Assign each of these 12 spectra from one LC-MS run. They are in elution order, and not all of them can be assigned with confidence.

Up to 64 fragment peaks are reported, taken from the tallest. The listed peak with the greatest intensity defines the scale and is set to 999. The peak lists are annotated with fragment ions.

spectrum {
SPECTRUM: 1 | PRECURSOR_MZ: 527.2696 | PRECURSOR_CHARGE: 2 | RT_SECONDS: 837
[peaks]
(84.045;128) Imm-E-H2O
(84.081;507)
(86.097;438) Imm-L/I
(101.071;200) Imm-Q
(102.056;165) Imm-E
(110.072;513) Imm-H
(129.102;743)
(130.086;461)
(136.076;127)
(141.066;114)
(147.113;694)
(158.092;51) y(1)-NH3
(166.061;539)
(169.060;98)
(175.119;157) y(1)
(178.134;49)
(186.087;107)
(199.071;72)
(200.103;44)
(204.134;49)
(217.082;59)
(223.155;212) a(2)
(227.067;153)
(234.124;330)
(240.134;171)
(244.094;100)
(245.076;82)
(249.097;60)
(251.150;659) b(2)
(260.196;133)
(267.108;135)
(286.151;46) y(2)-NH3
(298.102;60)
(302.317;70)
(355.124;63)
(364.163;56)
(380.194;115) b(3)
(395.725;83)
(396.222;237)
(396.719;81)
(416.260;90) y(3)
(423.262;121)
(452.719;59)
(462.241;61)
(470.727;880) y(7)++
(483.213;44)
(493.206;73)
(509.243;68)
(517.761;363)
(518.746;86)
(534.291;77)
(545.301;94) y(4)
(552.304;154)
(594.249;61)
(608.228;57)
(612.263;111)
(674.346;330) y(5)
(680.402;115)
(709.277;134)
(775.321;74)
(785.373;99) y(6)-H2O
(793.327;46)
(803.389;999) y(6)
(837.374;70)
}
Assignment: IHEEEIQR
ID confidence: 99%
Molecular formula: C44H72N14O16
Another precursor seems to contribute: ANEDLAQKTDEC[Carbamidomethyl]GK, 3+, precursor 526.91. Ions: y(1) 147.113, b(2) 186.087, y(2) 204.134, y(3) 364.163, y(4) 493.206, y(6) 709.277, y(7) 837.374

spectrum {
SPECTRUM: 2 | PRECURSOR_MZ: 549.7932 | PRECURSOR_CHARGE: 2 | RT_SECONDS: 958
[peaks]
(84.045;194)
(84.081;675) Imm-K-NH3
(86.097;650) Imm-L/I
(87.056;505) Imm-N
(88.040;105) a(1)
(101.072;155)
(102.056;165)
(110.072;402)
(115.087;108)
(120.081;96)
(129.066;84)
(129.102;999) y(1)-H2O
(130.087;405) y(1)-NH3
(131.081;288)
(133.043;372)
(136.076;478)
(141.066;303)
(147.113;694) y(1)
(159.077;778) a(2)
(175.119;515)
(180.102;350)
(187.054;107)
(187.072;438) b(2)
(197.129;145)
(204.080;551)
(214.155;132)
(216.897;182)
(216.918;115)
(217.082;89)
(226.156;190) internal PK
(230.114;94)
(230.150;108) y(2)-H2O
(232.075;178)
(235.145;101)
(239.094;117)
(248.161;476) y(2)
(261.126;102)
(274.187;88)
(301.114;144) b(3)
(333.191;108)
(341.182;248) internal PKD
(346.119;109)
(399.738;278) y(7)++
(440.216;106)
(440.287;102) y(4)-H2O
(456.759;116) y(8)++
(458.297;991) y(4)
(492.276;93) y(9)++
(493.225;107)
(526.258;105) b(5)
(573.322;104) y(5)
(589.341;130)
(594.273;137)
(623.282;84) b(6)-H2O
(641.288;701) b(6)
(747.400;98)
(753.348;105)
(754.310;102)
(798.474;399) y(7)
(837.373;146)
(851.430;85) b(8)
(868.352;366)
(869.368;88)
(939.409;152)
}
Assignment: DANPKDPLTK
ID confidence: 99%
Molecular formula: C47H79N13O17

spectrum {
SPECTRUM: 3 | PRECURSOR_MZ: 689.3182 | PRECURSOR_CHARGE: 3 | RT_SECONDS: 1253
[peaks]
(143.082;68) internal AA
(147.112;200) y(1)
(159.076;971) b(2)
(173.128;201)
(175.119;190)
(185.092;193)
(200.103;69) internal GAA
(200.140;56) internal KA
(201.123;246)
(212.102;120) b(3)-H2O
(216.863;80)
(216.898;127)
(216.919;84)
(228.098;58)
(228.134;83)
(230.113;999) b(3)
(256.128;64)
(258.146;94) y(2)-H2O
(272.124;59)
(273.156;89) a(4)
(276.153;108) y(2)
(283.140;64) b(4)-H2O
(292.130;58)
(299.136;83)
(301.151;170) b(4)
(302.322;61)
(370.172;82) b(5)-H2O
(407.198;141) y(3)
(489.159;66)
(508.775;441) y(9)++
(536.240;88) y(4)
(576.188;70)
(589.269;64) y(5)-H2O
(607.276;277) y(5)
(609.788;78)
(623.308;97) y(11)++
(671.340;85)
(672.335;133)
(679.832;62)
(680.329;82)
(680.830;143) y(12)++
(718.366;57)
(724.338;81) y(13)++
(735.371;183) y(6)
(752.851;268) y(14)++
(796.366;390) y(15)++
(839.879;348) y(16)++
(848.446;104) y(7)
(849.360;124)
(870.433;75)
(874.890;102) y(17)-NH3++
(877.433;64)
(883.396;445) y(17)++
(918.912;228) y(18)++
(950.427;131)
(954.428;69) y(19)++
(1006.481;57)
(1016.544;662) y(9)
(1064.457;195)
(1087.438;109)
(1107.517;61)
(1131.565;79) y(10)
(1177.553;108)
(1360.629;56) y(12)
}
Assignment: TGAASSSGSDNDPALKAEMEK
ID confidence: 99%
Molecular formula: C82H136N24O36S

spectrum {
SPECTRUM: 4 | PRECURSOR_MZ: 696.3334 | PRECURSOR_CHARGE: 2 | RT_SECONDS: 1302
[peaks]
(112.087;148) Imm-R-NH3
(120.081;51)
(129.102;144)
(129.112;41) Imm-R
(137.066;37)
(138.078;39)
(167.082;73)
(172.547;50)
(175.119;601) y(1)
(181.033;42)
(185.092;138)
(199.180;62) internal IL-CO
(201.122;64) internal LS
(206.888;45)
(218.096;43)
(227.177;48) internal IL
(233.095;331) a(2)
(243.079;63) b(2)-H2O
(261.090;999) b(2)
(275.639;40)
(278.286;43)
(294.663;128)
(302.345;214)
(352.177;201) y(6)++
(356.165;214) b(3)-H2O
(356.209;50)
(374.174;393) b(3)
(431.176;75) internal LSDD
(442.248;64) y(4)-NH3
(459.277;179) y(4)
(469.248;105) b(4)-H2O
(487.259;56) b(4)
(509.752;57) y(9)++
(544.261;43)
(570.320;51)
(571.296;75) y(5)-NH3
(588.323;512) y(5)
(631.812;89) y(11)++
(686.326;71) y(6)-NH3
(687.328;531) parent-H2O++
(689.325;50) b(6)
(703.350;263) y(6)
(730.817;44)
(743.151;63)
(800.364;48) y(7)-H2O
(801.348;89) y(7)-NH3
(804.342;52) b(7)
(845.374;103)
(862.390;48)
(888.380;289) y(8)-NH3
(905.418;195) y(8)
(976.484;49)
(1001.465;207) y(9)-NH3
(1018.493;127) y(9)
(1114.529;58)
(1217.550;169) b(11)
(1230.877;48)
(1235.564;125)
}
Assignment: EMILSDDEGARR
ID confidence: 99%
Molecular formula: C55H94N18O22S

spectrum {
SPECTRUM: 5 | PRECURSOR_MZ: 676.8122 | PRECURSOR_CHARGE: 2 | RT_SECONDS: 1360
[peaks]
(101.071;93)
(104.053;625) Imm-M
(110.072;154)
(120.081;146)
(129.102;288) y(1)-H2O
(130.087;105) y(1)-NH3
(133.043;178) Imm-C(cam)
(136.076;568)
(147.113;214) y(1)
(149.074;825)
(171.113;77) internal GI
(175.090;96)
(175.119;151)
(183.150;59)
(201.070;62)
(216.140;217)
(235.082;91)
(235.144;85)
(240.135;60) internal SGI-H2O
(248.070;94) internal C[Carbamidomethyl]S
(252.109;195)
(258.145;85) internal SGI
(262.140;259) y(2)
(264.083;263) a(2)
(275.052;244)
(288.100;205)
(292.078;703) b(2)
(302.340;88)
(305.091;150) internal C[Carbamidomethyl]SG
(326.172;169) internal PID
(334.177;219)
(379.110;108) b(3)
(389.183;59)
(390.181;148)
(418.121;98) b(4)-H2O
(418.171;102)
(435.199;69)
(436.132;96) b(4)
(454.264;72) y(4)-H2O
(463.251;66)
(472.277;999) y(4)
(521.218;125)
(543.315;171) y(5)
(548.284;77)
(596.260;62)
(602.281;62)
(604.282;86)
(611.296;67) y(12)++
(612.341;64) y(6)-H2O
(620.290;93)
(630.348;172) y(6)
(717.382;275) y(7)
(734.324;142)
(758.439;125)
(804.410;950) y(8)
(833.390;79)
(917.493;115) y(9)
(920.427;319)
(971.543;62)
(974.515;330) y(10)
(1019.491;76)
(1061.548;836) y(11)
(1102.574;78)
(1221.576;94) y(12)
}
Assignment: MC[Carbamidomethyl]SGISSSAPIDK
ID confidence: 99%
Molecular formula: C54H93N15O21S2

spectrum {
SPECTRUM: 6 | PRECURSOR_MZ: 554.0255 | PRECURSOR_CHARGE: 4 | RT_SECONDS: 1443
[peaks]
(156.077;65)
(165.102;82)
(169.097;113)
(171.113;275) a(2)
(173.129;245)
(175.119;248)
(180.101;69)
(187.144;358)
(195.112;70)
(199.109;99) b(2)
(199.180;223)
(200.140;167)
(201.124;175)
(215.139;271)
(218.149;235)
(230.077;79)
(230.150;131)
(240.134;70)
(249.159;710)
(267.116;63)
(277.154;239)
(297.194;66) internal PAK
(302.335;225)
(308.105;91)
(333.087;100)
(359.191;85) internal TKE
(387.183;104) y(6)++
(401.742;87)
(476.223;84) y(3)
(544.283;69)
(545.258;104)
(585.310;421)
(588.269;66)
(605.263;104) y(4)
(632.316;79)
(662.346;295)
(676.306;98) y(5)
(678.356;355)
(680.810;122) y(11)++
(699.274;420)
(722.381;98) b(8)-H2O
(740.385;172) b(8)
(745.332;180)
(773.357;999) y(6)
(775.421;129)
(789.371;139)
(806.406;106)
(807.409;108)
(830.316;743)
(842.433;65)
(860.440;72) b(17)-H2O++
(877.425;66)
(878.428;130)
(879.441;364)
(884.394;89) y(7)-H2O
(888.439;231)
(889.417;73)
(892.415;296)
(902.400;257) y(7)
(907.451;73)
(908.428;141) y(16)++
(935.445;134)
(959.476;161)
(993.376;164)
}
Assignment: TPAKPSASINDTKEPAERWD
ID confidence: 90%
Molecular formula: C95H149N27O34

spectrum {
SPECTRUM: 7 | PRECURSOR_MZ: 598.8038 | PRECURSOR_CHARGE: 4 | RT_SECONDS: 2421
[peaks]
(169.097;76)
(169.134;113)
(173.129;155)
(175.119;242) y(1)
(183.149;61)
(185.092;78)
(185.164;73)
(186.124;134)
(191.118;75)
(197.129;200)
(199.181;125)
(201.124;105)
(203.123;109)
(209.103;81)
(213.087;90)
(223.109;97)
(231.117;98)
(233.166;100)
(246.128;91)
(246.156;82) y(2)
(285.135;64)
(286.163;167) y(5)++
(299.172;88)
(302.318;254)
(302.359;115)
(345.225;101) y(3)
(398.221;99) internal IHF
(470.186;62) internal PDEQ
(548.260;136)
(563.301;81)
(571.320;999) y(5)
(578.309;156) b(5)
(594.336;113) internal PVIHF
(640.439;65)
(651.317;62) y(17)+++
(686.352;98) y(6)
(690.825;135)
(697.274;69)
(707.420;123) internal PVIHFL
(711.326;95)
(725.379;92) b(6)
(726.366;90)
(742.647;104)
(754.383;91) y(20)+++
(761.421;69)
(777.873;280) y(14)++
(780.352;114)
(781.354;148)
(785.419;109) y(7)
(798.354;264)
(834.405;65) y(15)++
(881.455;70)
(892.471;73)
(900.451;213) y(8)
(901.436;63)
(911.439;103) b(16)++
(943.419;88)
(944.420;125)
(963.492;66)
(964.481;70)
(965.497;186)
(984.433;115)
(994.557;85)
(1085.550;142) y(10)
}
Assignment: MPVIHFLPDEQGKDVDPEVAR
ID confidence: 99%
Molecular formula: C106H166N28O33S

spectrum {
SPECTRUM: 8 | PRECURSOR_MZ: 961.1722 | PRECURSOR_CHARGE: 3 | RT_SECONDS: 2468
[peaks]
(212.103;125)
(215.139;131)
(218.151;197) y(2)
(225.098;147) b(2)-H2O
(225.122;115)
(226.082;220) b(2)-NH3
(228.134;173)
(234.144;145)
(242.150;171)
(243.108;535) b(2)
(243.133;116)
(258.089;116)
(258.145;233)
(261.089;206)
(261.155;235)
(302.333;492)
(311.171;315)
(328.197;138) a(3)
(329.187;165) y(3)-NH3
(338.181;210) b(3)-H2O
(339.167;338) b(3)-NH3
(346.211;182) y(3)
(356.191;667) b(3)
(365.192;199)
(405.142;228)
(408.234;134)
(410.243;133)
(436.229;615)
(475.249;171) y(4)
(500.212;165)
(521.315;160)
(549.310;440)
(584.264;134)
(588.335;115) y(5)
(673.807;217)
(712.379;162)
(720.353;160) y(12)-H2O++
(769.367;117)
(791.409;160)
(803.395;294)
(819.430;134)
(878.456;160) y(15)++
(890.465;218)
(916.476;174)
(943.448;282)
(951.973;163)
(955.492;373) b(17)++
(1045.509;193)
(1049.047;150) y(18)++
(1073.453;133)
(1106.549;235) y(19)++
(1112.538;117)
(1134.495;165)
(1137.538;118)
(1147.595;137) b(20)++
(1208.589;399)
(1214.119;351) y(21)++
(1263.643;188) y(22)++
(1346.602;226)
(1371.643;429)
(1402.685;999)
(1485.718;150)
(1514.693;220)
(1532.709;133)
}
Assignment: QNIVSKDEVLNALQDQNREVIEQAK
ID confidence: 90%
Molecular formula: C121H205N37O44

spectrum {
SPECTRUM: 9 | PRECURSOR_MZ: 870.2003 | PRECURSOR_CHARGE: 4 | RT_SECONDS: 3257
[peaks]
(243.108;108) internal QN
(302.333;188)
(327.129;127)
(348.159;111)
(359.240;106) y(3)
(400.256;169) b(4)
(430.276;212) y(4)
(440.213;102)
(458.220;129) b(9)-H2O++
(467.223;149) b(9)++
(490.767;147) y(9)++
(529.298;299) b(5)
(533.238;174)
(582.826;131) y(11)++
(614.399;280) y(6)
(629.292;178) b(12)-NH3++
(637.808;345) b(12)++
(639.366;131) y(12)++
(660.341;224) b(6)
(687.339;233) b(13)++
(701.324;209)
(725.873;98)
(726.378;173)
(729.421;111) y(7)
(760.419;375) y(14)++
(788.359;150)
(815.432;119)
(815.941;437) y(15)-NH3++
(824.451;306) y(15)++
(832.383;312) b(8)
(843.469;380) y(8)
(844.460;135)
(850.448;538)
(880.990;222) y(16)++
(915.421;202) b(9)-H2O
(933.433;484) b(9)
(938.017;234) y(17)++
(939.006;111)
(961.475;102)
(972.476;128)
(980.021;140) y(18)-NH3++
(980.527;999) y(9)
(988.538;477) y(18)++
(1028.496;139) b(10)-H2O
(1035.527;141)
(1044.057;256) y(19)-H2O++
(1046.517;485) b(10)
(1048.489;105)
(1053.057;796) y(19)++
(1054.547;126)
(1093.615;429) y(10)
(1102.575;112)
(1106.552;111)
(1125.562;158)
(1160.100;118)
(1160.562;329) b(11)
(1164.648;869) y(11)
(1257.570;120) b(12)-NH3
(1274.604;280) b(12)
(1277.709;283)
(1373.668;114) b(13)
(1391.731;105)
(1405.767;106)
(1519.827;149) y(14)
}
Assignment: KSLAEMGDTLNNVETNLQNQIAIHNDAIAALR
ID confidence: 50%
Runners-up: KSLAEMGDTLNNVETNLQNQIAIHNDALAALR (50%)

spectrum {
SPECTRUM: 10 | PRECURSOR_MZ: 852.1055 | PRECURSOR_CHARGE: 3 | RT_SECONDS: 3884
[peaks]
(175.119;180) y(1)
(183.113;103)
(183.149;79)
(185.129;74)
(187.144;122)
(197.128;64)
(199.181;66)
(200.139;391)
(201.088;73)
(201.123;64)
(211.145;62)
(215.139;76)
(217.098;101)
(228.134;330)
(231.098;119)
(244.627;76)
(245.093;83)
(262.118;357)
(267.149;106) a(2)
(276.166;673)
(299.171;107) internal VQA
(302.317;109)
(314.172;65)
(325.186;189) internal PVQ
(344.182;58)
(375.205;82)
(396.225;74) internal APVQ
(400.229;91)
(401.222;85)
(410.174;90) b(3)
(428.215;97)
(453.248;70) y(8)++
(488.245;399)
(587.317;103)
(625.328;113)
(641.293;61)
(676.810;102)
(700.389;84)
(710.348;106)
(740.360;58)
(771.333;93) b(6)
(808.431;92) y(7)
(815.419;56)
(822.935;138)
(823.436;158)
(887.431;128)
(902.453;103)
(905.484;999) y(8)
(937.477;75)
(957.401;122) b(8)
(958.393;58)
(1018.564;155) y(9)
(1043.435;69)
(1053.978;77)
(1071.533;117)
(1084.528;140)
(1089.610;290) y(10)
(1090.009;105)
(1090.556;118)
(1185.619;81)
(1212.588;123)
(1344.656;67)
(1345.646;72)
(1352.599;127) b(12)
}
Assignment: FFDFDVDAPVQAIALPSSVFVNR
ID confidence: 90%
Molecular formula: C120H176N28O34

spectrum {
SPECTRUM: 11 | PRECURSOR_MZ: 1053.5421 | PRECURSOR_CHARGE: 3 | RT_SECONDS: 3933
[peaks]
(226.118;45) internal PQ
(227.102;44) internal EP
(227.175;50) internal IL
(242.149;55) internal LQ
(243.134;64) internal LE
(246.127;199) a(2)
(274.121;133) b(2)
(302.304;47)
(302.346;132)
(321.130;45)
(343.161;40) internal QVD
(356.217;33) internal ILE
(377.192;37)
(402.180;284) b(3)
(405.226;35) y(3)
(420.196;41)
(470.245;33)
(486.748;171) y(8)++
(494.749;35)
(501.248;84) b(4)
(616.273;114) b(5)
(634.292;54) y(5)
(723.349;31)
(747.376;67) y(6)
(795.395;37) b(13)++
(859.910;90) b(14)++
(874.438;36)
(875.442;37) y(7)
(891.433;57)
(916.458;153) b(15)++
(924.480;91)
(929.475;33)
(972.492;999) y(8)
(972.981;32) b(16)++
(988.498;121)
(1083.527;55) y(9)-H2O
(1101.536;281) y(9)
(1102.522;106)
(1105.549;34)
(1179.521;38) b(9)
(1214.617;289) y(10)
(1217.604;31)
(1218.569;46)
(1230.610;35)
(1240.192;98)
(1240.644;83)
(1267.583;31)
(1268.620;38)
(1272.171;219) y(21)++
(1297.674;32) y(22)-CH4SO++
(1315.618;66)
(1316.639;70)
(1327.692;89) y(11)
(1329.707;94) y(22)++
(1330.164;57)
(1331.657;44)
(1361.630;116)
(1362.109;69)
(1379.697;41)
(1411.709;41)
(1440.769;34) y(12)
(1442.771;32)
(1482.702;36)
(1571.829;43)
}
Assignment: C[Carbamidomethyl]LQVDPM[Oxidation]YRPSILELLLEPQINDVMR
ID confidence: 99%
Molecular formula: C138H228N36O42S3

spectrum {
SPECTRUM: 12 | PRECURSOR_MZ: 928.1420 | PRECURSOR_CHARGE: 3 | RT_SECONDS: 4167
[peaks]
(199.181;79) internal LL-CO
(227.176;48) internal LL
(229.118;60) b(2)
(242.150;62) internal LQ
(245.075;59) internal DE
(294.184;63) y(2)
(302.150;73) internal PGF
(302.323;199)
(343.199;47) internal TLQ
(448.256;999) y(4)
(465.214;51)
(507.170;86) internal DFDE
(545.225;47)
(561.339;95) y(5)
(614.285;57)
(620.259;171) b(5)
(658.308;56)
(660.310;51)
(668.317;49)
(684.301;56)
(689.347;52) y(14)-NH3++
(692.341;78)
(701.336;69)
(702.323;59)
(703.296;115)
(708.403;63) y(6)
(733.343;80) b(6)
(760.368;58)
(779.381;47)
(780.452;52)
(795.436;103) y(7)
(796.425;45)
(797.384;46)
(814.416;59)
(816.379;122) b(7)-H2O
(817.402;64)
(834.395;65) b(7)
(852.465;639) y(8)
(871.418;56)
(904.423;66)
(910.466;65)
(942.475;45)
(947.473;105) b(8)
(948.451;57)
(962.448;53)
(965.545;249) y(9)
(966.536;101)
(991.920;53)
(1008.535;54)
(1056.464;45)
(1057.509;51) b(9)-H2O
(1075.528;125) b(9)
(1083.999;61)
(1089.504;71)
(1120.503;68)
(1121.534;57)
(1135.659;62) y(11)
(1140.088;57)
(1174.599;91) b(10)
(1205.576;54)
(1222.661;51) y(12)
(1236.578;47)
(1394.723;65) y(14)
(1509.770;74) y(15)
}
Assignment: IDFDEITLQVVDGDSGLLGSFLPGFK
ID confidence: 99%
Molecular formula: C128H196N28O41

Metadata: In terms of species, the sample is from Giardia duodenalis assemblage B. Sample details: strain: WBC6; material: trophozoites; genotype: wild type (untransfected); medium: modified TYI-S-33. The enzyme used for digestion was trypsin. How were the spectra acquired? On Q Exactive HF, using HCD.